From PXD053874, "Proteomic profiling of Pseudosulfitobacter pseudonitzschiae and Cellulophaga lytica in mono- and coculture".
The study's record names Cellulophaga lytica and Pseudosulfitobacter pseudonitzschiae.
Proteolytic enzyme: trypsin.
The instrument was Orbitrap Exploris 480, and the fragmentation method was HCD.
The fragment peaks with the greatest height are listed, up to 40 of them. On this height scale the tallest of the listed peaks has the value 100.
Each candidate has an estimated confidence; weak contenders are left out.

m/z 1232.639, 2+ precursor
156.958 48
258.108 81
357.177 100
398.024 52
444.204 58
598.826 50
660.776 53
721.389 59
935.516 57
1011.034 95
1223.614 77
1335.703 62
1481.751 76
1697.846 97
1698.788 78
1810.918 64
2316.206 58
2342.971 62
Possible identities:
1) QEVSPLLSEFGNDITLNEALFK (strong)
PTMs: none
Chemical formula: C111H174N26O37
Theoretical neutral mass: 2463.2533 Da
Matched intensity: 62%
Cleavages seen: 8 of 21
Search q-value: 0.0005
Specificity: one end was not made by the enzyme
Fragment annotation: 721.389 = y6, 935.516 = y8, 1481.751 = y13, 1697.846 = y15, 1810.918 = y16, 1011.034 = y18^2, 258.108 = b2, 357.177 = b3, 444.204 = b4, 1223.614 = prec-H2O^2